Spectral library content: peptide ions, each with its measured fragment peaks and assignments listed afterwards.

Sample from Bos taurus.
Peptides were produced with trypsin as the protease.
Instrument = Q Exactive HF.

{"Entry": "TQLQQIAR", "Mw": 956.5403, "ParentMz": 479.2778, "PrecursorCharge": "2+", "peaks": [[86.097, 100, "L/I immonium"], [136.076, 88], [70.066, 64], [440.287, 52], [72.081, 48], [129.102, 47], [230.113, 43, "b2"], [728.440, 41, "y6"], [74.061, 39, "a1"], [84.045, 34, "Q-NH3 immonium"], [84.081, 34], [147.113, 32], [101.071, 28, "Q immonium"], [130.087, 26], [119.082, 25], [120.081, 24], [173.092, 23], [129.066, 22], [102.055, 20], [195.077, 19], [561.303, 18], [529.311, 18], [223.107, 18], [175.120, 18, "y1"], [593.309, 17], [396.737, 16], [435.238, 15], [660.364, 14], [228.135, 13], [246.157, 13, "y2"], [487.298, 13, "y4"], [217.120, 13], [615.357, 13, "y5"], [240.098, 13], [692.372, 12], [731.398, 12], [303.566, 12], [155.082, 12], [442.283, 11], [654.419, 11], [183.077, 11], [183.113, 11], [201.086, 11], [325.187, 11, "b3-H2O"], [110.072, 10], [233.095, 10], [169.134, 10], [201.123, 10], [415.162, 10], [736.722, 9], [343.237, 9], [359.238, 9, "y3"], [258.109, 9], [428.212, 9], [293.688, 9], [506.275, 9], [251.104, 9], [371.239, 9], [157.097, 9], [215.138, 9], [216.098, 9], [431.731, 8], [237.134, 8], [294.183, 8]]}
Certainty: confident, 99%

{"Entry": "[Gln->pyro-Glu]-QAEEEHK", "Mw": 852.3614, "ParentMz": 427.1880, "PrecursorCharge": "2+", "peaks": [[102.055, 100, "E immonium"], [155.081, 82, "a2"], [84.081, 61, "K-NH3 immonium"], [147.113, 57, "y1"], [327.149, 53, "y5-H2O 2+"], [72.081, 51], [183.077, 49, "b2"], [129.102, 44, "y1-H2O"], [418.182, 43, "prec-H2O 2+"], [395.670, 38], [284.172, 38, "y2"], [110.072, 35, "H immonium"], [155.117, 34], [203.122, 34], [130.087, 32, "y1-NH3"], [84.045, 30, "a1"], [542.260, 24, "y4"], [395.207, 21, "y3-H2O"], [86.097, 20], [136.076, 18], [413.213, 17, "y3"], [74.061, 16], [70.066, 15], [312.119, 15, "b3"], [241.081, 15, "internal-EE-H2O"], [266.160, 15, "y2-H2O"], [212.960, 15], [175.119, 15], [318.142, 14], [623.283, 12], [130.050, 12], [559.284, 12], [409.178, 11], [653.286, 11, "y5-H2O"], [396.151, 11, "internal-EEH"], [371.671, 11, "y6 2+"], [577.267, 11], [173.092, 9], [524.246, 8, "y4-H2O"], [506.235, 8], [231.116, 8], [267.107, 8, "internal-EH"], [60.056, 8], [219.115, 8], [249.098, 8, "internal-EH-H2O"], [101.071, 7, "Q immonium"], [394.709, 7], [671.299, 7, "y5"], [262.626, 7, "y4-H2O 2+"], [725.271, 7], [213.087, 7], [259.093, 7, "internal-EE"], [635.277, 6], [221.111, 6], [284.122, 6, "a3"], [115.087, 6], [129.066, 5], [303.564, 5], [104.054, 5], [287.145, 5], [258.147, 5], [336.154, 5, "y5 2+"], [60.045, 5], [431.046, 5]]}
Certainty: confident, 99%

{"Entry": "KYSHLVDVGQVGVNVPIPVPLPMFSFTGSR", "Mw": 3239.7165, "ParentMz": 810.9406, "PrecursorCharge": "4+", "peaks": [[1029.481, 100, "y9"], [1239.616, 74, "y11"], [798.430, 51, "b15 2+"], [515.244, 48, "y9 2+"], [945.511, 44], [801.389, 31, "y7"], [903.503, 28, "b17 2+"], [544.258, 25], [748.893, 21, "b14 2+"], [654.323, 20, "y6"], [1001.545, 19, "b19 2+"], [407.265, 16, "internal-VPIP"], [847.451, 14, "b16 2+ 13C"], [397.186, 14], [642.341, 14, "b12 2+"], [932.423, 13, "y8"], [1435.737, 13, "y13"], [718.379, 12, "y13 2+"], [1595.835, 11, "b15"], [1076.546, 11], [229.099, 11, "internal-PM"], [308.197, 11, "internal-PIP"], [1068.492, 10], [567.284, 10, "y5"], [620.309, 10, "y11 2+"], [250.119, 9, "b4-NH3 2+"], [1382.747, 9, "b13"], [303.577, 9], [1002.536, 9], [1142.565, 9, "y10"], [691.872, 8, "b13 2+"], [805.460, 8], [999.527, 8, "b9"], [846.956, 8, "b16 2+"], [904.488, 8], [1226.615, 8], [940.433, 8], [271.138, 8, "internal-GVN"], [629.333, 8, "b5"], [1805.969, 8, "b17"], [564.298, 8, "b10 2+"], [290.148, 8], [843.445, 7, "b7"], [613.833, 7, "b11 2+"], [952.034, 7, "b18 2+"], [1206.596, 7], [939.012, 7], [952.442, 7], [342.205, 7], [766.355, 7], [688.328, 7], [605.286, 7], [789.417, 7, "b15-H2O 2+"], [675.318, 7], [1127.575, 7, "b10"], [1231.591, 6], [831.457, 6], [272.172, 6], [243.133, 6], [728.405, 6, "b6"], [740.884, 6], [379.267, 6], [374.137, 6], [565.311, 6]]}
Certainty: probable, 90%

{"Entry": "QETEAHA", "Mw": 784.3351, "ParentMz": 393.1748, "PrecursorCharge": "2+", "peaks": [[110.072, 100, "H immonium"], [384.169, 59, "prec-H2O 2+"], [84.045, 48, "E-H2O immonium"], [227.114, 42, "y2"], [298.151, 41, "y3"], [541.224, 33, "b5-H2O"], [213.087, 32, "internal-ET-H2O"], [241.082, 32, "b2-NH3"], [339.644, 30, "b6-H2O 2+"], [528.245, 29, "y5"], [74.060, 28, "T immonium"], [325.648, 27], [195.076, 27], [427.195, 26, "y4"], [212.966, 19], [209.103, 18, "y2-H2O"], [409.183, 17, "y4-H2O"], [101.071, 16, "a1"], [167.081, 14], [230.112, 14, "a2"], [348.651, 13, "b6 2+"], [366.650, 12], [240.097, 11, "b2-H2O"], [470.183, 11, "b4-H2O"], [136.076, 11], [264.624, 10, "y5 2+"], [375.165, 10], [439.193, 10, "internal-TEAH"], [329.190, 10], [212.102, 9], [129.066, 9], [231.096, 9, "internal-ET"], [102.055, 9, "E immonium"], [255.618, 8, "y5-H2O 2+"], [338.145, 7, "internal-EAH"], [181.108, 7], [811.920, 6], [411.193, 6], [203.102, 6, "internal-ET-CO"], [449.420, 5], [89.154, 5], [223.073, 5], [116.570, 5], [113.665, 5], [130.050, 5]]}
Certainty: confident, 99%